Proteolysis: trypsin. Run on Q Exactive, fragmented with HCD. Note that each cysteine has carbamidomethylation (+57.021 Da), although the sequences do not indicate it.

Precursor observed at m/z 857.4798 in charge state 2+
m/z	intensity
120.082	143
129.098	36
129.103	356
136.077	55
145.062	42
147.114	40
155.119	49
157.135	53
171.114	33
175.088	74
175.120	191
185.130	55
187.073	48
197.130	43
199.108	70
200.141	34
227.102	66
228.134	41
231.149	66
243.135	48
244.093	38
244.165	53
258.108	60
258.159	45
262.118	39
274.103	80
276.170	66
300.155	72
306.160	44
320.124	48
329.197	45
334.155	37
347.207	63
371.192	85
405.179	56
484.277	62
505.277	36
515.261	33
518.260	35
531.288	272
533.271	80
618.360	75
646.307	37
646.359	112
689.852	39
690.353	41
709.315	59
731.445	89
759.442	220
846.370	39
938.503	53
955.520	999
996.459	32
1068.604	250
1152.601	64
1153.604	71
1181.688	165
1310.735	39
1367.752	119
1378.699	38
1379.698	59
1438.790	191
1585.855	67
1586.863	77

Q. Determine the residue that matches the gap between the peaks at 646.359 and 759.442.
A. The step is 113.083; leucine or isoleucine (L/I) has residue mass 113.084 and matches it.

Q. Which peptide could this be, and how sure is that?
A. KFAGELLPVIDNLER (prob. 99%)

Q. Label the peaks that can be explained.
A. immonium F at 120.08, y1+ at 175.12, int(GE) at 187.07, int(PV) at 197.13, int(NL-CO) at 200.14, int(NL) at 228.13, int(EL) at 243.14, int(AGE) at 258.11, b2-H2O+ at 258.16, b2+ at 276.17, int(GEL) at 300.16, b3-H2O+ at 329.20, b3+ at 347.21, int(AGEL) at 371.19, int(FAGE) at 405.18, a5+ at 505.28, b5-H2O+ at 515.26, y4+ at 531.29, b5+ at 533.27, a6+ at 618.36, b6+ at 646.36, a7+ at 731.45, b7+ at 759.44, y8-NH3+ at 938.50, y8+ at 955.52, y9+ at 1068.60, y10+ at 1181.69, y11+ at 1310.74, y12+ at 1367.75, y13+ at 1438.79, y14+ at 1585.86, y14+ M+1 at 1586.86

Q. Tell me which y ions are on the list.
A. y1, y4, y8, y9, y10, y11, y12, y13 and y14.

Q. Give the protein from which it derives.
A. Protein GrpE (grpE, B6EKA3), residues 90 to 104.